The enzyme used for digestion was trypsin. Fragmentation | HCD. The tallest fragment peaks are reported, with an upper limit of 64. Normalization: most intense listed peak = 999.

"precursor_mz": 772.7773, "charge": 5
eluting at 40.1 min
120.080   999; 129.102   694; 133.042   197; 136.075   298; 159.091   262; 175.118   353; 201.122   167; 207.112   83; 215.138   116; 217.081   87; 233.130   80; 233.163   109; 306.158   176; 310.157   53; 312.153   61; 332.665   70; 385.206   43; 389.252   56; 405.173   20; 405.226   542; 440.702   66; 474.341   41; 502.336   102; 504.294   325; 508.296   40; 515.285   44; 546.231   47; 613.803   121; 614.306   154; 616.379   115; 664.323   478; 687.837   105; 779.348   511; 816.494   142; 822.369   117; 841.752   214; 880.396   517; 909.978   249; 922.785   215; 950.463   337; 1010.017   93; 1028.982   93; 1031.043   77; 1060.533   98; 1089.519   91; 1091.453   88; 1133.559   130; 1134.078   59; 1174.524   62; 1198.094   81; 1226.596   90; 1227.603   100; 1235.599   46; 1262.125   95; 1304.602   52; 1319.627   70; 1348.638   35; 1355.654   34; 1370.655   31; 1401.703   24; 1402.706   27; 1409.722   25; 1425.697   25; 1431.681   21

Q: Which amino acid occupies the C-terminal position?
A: Arginine, R.

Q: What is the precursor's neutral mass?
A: The calculation (m/z − 1.00728) × 5 returns 3858.850 Da.

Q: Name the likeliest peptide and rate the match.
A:
#1 KLFIGGLSFETTDESLRSHFEQWGTLTDC(cam)VVMR, 0.99

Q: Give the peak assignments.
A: 120.080 immonium F; 405.226 y3; 880.396 y7; 779.348 y6; 664.323 y5; 175.118 y1; 504.294 y4; 159.091 immonium W; 922.785 b24^3+; 841.752 b22^3+; 133.042 immonium C(cam); 306.158 y2; 201.122 int. LS; 816.494 b8; 215.138 int. TL; 616.379 b6; 502.336 b4; 1262.125 b22^2+; 217.081 int. TD; 1198.094 b21^2+; 1319.627 y11-18; 332.665 y5^2+; 440.702 y7^2+; 389.252 b3; 474.341 a4; 1409.722 b13; 405.173 int. FEQ

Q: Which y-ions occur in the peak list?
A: y1, y2, y3, y4, y5, y6 and y7.